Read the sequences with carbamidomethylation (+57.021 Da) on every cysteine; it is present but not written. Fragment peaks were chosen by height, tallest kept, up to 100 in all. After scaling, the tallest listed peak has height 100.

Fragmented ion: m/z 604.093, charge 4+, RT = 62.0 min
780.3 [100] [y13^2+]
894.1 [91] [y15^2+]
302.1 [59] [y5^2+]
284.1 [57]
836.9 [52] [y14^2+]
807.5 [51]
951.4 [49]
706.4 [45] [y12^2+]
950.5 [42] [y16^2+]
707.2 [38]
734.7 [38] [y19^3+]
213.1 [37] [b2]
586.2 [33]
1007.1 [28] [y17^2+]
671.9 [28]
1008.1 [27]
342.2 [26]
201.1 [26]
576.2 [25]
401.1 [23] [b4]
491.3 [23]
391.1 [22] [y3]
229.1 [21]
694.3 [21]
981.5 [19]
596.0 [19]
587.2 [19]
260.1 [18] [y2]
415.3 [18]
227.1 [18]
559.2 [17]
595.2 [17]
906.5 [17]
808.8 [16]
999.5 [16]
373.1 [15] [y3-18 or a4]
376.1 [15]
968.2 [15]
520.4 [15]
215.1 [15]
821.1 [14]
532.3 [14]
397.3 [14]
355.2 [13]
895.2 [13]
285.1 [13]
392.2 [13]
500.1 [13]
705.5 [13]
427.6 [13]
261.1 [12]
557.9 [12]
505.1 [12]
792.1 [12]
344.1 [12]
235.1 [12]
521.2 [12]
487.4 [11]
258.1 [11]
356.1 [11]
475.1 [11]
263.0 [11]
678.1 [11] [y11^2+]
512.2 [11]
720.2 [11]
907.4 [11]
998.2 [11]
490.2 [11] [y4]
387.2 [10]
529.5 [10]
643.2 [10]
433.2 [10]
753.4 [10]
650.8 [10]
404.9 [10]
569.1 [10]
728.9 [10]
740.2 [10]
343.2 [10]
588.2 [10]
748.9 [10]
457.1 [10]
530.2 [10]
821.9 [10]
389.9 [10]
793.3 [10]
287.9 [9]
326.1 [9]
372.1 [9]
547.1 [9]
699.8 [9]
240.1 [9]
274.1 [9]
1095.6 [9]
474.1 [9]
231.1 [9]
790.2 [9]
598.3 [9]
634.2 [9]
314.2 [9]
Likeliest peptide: VLSTLLDIFGVEKHEELVMLK
How sure: near certain, 99%
Mods: none | Elemental formula: C111H185N25O32S | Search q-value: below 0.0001 | From protein: Uncharacterized protein YfmG (yfmG, O34722) | Location: 150-170 | Taxon: Bacillus subtilis

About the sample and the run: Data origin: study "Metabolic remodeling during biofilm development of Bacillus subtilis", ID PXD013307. Species of origin: Bacillus subtilis subsp. subtilis NCIB 3610 = ATCC 6051 = DSM 10. Conditions of this sample: strain: NCIB 3610; material: pellicle biofilm cells; time: 28 h. Proteolysis was carried out with trypsin. Fragmentation by HCD. Expect fragment mass errors of up to 0.5 m/z.